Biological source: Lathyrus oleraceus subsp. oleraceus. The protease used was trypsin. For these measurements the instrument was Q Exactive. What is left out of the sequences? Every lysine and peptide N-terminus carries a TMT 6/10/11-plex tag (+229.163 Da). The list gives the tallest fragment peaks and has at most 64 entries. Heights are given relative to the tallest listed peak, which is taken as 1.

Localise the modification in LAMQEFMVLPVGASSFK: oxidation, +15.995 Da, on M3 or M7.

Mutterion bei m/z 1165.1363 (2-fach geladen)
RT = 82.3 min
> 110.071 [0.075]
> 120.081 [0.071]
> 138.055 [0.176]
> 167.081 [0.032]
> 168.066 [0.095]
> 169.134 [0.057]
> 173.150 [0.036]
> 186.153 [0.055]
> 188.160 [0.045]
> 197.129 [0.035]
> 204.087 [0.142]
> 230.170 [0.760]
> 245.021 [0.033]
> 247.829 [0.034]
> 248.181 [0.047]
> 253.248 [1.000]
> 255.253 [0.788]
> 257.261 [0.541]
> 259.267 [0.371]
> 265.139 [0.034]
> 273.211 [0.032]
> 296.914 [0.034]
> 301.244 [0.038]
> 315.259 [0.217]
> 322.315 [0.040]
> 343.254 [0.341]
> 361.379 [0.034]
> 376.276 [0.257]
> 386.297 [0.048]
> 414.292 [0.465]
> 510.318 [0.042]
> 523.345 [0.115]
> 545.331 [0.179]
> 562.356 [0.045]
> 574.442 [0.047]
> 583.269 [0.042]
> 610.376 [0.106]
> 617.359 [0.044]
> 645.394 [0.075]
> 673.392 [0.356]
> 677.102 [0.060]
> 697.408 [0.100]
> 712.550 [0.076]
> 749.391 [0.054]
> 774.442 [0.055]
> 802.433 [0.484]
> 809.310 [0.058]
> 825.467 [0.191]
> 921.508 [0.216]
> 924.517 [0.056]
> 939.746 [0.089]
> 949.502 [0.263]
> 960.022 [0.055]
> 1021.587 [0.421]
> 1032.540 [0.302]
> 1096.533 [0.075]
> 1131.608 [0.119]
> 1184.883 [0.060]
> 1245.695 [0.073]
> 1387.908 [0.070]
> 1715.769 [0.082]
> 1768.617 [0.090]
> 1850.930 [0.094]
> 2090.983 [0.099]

The modification lies on M7, hence LAMQEFM[+15.9949]VLPVGASSFK. A modification at M7 accounts for b_3 at 545.331, b_4 at 673.392 and b_5 at 802.433, whereas one at M3 does not.

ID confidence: 99%
Assignments: Imm-F (120.08); cleaved tag (230.17); a_1 (315.26); b_1 (343.25); y_1 (376.28); a_2 (386.30); b_2 (414.29); y_2 (523.35); b_3 (545.33); y_3 (610.38); a_4 (645.39); b_4 (673.39); y_4 (697.41); a_5 (774.44); b_5 (802.43); y_6 (825.47); a_6 (921.51); b_6 (949.50); y_8 (1021.59); b_7-CH4SO (1032.54); b_7 (1096.53); b_8-CH4SO (1131.61)